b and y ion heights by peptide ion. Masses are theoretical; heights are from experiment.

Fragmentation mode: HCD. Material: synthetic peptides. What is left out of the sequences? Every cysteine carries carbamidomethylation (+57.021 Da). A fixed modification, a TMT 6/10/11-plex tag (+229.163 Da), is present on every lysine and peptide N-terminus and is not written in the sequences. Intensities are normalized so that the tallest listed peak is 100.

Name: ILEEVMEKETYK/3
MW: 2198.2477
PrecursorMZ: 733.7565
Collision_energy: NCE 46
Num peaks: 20
343.254 97 b1
376.276 50 y1
456.338 50 b2
539.339 35 y2
563.847 7 y5++
585.381 67 b3
628.369 4 y6++
640.387 39 y3
693.889 5 y7++
714.424 100 b4
715.920 3 b8++
743.423 4 y8++
769.429 32 y4
780.441 4 b9++
813.492 51 b5
929.008 3 y11++
944.532 21 b6
1073.575 19 b7
1126.687 6 y5
1255.730 3 y6

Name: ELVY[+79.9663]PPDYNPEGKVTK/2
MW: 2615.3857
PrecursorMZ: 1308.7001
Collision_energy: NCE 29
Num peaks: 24
359.213 12 b1
376.276 6 y1
472.297 17 b2
477.323 7 y2
571.365 33 b3
576.392 4 y3
747.440 3 y9++
814.395 100 b4
902.006 18 y12++
911.448 3 b5
990.671 11 y5
1021.008 2 b13++
1023.521 6 y13++
1070.542 2 b14++
1073.055 2 y14++
1121.066 1 b15++
1123.527 20 b7
1129.597 7 y15++
1216.767 13 y7
1286.591 3 b8
1330.809 2 y8
1400.634 5 b9
1493.873 9 y9
1803.005 8 y12

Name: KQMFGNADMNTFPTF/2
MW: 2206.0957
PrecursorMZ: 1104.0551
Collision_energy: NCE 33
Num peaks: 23
166.086 3 y1
267.134 25 y2
364.187 66 y3
511.255 12 y4
587.428 13 b1
618.352 12 b7++
675.866 100 b8++
715.487 8 b2
741.386 32 b9++
798.407 79 b10++
846.527 10 b3
848.931 53 b11++
922.465 15 b12++
993.596 7 b4
1021.516 1 b14++
1050.617 3 b5
1164.660 7 b6
1235.697 4 b7
1350.724 13 b8
1481.765 4 b9
1595.807 5 b10
1696.855 3 b11
1843.924 2 b12

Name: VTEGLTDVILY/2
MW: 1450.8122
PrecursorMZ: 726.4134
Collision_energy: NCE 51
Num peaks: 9
182.081 6 y1
295.165 2 y2
329.239 34 b1
430.286 21 b2
559.329 37 b3
616.350 100 b4
729.434 22 b5
830.482 8 b6
945.509 45 b7

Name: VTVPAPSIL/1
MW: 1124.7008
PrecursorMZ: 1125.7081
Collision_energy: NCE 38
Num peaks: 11
245.186 5 y2
329.239 36 b1
332.218 1 y3
429.271 18 y4
430.286 100 b2
500.308 2 y5
529.355 54 b3
597.361 4 y6
626.407 6 b4
697.445 10 b5
881.529 2 b7

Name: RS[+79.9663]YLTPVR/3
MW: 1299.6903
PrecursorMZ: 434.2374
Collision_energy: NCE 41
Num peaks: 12
175.119 100 y1
186.124 12 y3++
193.639 61 b1++
274.187 12 y2
277.138 24 b2++
358.670 3 b3++
371.240 63 y3
386.271 8 b1
415.212 3 b4++
472.288 23 y4
585.372 6 y5
748.435 5 y6

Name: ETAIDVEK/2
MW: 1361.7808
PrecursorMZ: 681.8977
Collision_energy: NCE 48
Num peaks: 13
359.213 100 b1
360.210 20 y4++
376.276 59 y1
460.260 95 b2
505.318 24 y2
531.298 79 b3
604.387 25 y3
644.382 14 b4
719.414 9 y4
759.409 66 b5
832.498 3 y5
858.477 4 b6
903.535 3 y6

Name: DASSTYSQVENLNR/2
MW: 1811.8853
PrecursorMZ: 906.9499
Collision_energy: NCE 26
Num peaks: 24
175.119 50 y1
289.162 17 y2
345.197 100 b1
402.246 12 y3
416.234 54 b2
503.266 43 b3
516.289 96 y4
590.298 33 b4
645.331 28 y5
691.346 37 b5
744.400 19 y6
854.409 46 b6
872.458 19 y7
941.441 25 b7
959.490 48 y8
1069.500 32 b8
1122.554 31 y9
1168.568 43 b9
1223.601 23 y10
1297.611 67 b10
1310.634 32 y11
1397.666 40 y12
1468.703 62 y13
1638.781 19 b13

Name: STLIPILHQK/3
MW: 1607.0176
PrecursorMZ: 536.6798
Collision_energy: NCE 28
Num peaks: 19
321.200 100 y3++
376.276 45 y1
377.742 41 y4++
418.250 2 b2
482.811 40 y6++
504.334 91 y2
531.334 63 b3
539.353 5 y7++
552.853 46 b8++
616.882 24 b9++
641.393 66 y3
644.418 91 b4
646.419 3 y9++
741.471 3 b5
754.477 17 y4
854.555 43 b6
867.561 4 y5
964.614 6 y6
967.639 37 b7

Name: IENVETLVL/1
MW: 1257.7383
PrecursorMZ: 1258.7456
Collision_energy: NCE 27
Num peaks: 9
343.254 7 b1
472.297 10 b2
586.340 12 b3
685.408 27 b4
814.451 34 b5
915.498 36 b6
916.499 1 y8
1028.583 77 b7
1127.651 100 b8

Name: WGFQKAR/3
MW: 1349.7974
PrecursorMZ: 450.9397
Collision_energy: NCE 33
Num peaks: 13
175.119 100 y1
246.156 8 y2
302.211 5 y3++
366.240 6 y4++
416.250 14 b1
439.774 6 y5++
468.285 44 y6++
473.271 44 b2
553.332 65 b5++
588.850 50 b6++
620.339 18 b3
748.398 3 b4
935.562 4 y6

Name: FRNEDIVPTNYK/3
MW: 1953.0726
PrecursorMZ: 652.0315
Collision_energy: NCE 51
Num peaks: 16
267.173 12 b2++
324.195 8 b3++
376.276 29 y1
377.239 14 b1
388.716 26 b4++
446.230 100 b5++
502.772 4 b6++
533.340 5 b2
539.339 16 y2
647.383 3 b3
653.382 8 y3
754.430 10 y4
776.425 10 b4
851.482 5 y5
891.452 47 b5
1004.536 3 b6

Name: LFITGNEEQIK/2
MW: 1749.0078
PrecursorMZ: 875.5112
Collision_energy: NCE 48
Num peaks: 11
343.254 100 b1
376.276 30 y1
489.360 10 y2
490.323 52 b2
603.407 12 b3
617.418 3 y3
704.454 4 b4
746.461 2 y4
761.476 3 b5
1004.561 2 b7
1133.604 2 b8